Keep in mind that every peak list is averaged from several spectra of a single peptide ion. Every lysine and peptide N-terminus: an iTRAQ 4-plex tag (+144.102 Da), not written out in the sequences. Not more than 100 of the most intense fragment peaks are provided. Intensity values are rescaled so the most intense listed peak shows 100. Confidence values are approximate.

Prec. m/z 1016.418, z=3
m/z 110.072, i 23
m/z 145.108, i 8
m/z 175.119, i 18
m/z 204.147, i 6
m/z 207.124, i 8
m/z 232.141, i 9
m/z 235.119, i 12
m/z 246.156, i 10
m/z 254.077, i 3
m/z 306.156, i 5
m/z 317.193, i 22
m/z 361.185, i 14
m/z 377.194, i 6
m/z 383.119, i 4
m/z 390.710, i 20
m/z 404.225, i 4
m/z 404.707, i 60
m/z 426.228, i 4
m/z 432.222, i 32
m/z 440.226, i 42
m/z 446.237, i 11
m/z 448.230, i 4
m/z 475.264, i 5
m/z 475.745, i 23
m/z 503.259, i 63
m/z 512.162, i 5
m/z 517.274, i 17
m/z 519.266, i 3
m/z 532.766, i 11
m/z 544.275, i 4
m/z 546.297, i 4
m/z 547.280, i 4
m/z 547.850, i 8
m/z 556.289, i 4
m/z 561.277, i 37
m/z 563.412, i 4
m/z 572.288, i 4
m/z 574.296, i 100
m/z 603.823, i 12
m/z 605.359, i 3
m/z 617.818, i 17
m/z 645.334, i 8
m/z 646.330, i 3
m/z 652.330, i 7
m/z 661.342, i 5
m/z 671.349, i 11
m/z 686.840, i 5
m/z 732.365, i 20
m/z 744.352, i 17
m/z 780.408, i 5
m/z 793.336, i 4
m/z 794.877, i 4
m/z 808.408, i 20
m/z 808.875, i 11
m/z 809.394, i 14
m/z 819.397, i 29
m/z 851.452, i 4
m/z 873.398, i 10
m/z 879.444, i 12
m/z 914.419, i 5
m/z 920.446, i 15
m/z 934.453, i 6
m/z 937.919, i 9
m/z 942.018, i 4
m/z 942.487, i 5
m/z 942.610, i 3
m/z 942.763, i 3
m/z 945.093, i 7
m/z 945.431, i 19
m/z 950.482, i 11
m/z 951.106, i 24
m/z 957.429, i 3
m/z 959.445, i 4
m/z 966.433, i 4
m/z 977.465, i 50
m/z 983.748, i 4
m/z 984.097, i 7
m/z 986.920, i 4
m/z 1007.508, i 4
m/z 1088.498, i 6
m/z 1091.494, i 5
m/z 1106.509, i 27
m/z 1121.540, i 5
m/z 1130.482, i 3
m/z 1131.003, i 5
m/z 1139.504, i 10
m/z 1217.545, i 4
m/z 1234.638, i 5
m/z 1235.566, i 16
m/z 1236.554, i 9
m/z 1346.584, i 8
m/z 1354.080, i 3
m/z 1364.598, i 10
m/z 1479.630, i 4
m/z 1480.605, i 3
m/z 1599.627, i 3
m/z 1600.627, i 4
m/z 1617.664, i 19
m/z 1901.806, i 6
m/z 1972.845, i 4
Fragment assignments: 574.296 -> b5, 503.259 -> b4, 404.707 -> b7^2+, 977.465 -> y10, 440.226 -> b8^2+, 561.277 -> b12^2+, 432.222 -> b3, 819.397 -> y8, 1106.509 -> y11, 110.072 -> immonium H, 475.745 -> b9^2+, 317.193 -> y3, 732.365 -> y7, 808.408 -> b7, 175.119 -> y1, 617.818 -> b13^2+, 517.274 -> y5, 920.446 -> y9, 361.185 -> b2, 879.444 -> b8, 235.119 -> internal PH, 446.237 -> y4, 950.482 -> b9, 671.349 -> b6, 532.766 -> b11^2+, 246.156 -> y2, 1364.598 -> y13, 232.141 -> b1, 145.108 -> cleaved tag, 207.124 -> internal PH-28, 645.334 -> y6, 1346.584 -> y13-18, 652.330 -> b14-98^2+, 1088.498 -> y11-18, 204.147 -> a1, 377.194 -> internal AAPH, 475.264 -> a4, 1121.540 -> b12, 780.408 -> a7, 1234.638 -> b13, 306.156 -> internal APH, 1007.508 -> b10, 556.289 -> b5-18, 793.336 -> b16-98^2+, 404.225 -> a3, 851.452 -> a8, 1479.630 -> y14, 1217.545 -> y12-18, 546.297 -> a5, 646.330 -> y6 13C
Likeliest peptide: SEAAAPHAAGGGLS[Phospho]S[Phospho]DEEEGTSSQAEAAR, 99%
Modified residues: phosphorylation on S14 and phosphorylation on S15; Formula: C112[13C]3H185N36[15N]O56P2; Taxon: Mus musculus

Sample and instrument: Sampled organism(s): Mus musculus. Precursor fragmentation: HCD.